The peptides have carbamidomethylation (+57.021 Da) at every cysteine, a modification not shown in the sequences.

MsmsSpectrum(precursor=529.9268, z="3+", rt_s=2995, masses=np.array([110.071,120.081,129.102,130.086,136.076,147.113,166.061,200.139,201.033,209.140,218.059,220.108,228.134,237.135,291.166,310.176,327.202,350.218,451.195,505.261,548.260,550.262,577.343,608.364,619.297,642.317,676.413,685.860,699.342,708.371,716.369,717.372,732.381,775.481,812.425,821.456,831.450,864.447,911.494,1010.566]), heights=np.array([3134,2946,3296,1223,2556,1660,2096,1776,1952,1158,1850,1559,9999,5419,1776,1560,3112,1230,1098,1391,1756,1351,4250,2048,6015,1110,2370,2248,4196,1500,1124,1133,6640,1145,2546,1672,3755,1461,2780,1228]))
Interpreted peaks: 110.071 is immonium H, 129.102 is y(1)-H2O+, 130.086 is y(1)-NH3+, 136.076 is immonium Y, 147.113 is y(1)+, 218.059 is b(2)+, 310.176 is y(2)+, 350.218 is int(HVI), 451.195 is int(PTDH), 550.262 is int(PTDHV), 685.860 is y(12)++, 708.371 is y(6)+, 821.456 is y(7)+
First choice: GCPTDHVIMGPLYK
Conf.: 90%
Mods: only the fixed ones
Molecular formula: C70H110N18O20S2
Monoisotopic mass: 1586.7585 Da
Precursor error: +0.0 ppm
Share of listed intensity explained: 24%
Organism: Nasonia vitripennis
Precursor neutral mass: 1586.759 Da

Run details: The sample was prepared from Nasonia vitripennis. Proteins were proteolysed with trypsin. Measured on Q Exactive HF.